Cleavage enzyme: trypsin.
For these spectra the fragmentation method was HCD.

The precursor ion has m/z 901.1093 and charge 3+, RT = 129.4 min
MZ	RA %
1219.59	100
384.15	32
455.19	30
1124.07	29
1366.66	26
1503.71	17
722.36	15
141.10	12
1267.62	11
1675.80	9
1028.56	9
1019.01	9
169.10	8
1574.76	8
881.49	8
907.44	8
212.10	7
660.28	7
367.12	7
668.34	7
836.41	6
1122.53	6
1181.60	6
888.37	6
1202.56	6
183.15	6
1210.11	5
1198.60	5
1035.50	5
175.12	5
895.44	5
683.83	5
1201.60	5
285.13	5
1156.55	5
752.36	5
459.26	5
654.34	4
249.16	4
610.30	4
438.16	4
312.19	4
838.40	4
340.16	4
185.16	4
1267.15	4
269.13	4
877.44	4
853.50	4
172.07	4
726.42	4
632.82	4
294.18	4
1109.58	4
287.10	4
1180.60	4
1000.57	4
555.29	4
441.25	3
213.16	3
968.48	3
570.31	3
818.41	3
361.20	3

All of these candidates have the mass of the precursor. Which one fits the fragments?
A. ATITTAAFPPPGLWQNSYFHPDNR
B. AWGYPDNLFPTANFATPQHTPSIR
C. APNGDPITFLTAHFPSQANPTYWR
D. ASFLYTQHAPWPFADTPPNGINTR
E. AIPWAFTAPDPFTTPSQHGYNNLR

C. In terms of matched b and y ions, the counts are 1 for A, 1 for B, 25 for C, 4 for D and 1 for E.

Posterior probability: 99%
Assignments: 175.12 (y1), 361.20 (y2), 722.36 (y5), 836.41 (y6), 907.44 (y7), 1035.50 (y8), 1122.53 (y9), 1219.59 (y10), 610.30 (y10(2+)), 1366.66 (y11), 683.83 (y11(2+)), 1503.71 (y12), 752.36 (y12(2+)), 1574.76 (y13), 1675.80 (y14), 838.40 (y14(2+)), 968.48 (y16(2+)), 1019.01 (y17(2+)), 1124.07 (y19(2+)), 1181.60 (y20(2+)), 877.44 (y23(3+)), 169.10 (b2), 340.16 (b4), 455.19 (b5), 1198.60 (b12), 668.34 (b13(2+)), 1202.56 (y10-17), 438.16 (b5-17), 1180.60 (b12-18), 141.10 (a2), 895.44 (prec-17(3+)), 172.07 (int. NG), 212.10 (int. PN), 269.13 (int. PNG), 285.13 (int. HF), 287.10 (int. NGD), 294.18 (int. PIT-18), 312.19 (int. PIT), 384.15 (int. PNGD), 459.26 (int. PITF)